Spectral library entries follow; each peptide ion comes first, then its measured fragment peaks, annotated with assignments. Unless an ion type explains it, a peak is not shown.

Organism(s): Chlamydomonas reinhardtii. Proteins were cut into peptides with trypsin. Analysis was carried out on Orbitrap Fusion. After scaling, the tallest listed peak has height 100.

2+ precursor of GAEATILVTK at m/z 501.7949
m=72.081 h=30 [Imm-V] | m=74.061 h=8 [Imm-T] |
m=84.045 h=14 [Imm-E-H2O] | m=84.081 h=8 [Imm-K-NH3] |
m=86.097 h=37 [Imm-L/I] | m=101.071 h=100 [a2] |
m=102.055 h=61 [Imm-E] | m=129.066 h=92 [b2] |
m=129.102 h=15 [y1-H2O] | m=130.086 h=7 [y1-NH3] |
m=147.113 h=21 [y1] | m=155.082 h=8 [internal AT-H2O] |
m=173.092 h=13 [internal AT] | m=173.128 h=7 [internal VT-CO] |
m=183.076 h=5 [internal AE-H2O] | m=187.144 h=7 [internal TI-CO] |
m=197.128 h=4 [internal TI-H2O] | m=201.086 h=15 [internal AE] |
m=201.123 h=14 [internal VT] | m=213.159 h=4 [internal LV] |
m=215.138 h=9 [internal TI] | m=227.175 h=6 [internal IL] |
m=230.114 h=5 [a3] | m=230.150 h=8 [y2-H2O] |
m=248.160 h=49 [y2] | m=258.108 h=30 [b3] |
m=268.165 h=13 [internal ATI-H2O] | m=286.175 h=7 [internal ATI] |
m=328.223 h=15 [internal TIL] | m=347.229 h=36 [y3] |
m=399.259 h=14 [internal ATIL] | m=427.290 h=5 [internal TILV] |
m=460.312 h=52 [y4] | m=573.398 h=21 [y5] |
m=674.444 h=35 [y6] | m=727.469 h=9 [y7-H2O] |
m=745.480 h=40 [y7] | m=856.515 h=9 [y8-H2O] |
m=874.520 h=14 [y8]
Match probability: 99%

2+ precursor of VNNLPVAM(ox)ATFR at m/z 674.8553
m=175.118 h=3 [y1] | m=197.092 h=7 [b2-NH3] |
m=197.129 h=3 [internal PV] | m=200.139 h=8 [internal NL-CO] |
m=214.118 h=49 [b2] | m=228.133 h=2 [internal NL] |
m=229.093 h=13 [internal NN] | m=300.167 h=2 [a3] |
m=311.134 h=4 [b3-NH3] | m=328.161 h=48 [b3] |
m=413.251 h=8 [a4] | m=441.246 h=5 [b4] |
m=454.738 h=9 [y8++] | m=648.347 h=9 [y6-CH4SO] |
m=712.354 h=6 [y6] | m=811.413 h=3 [y7] |
m=844.466 h=100 [y8-CH4SO] | m=908.463 h=65 [y8] |
m=1021.549 h=3 [y9] | m=1071.589 h=3 [y10-CH4SO]
Match probability: 99%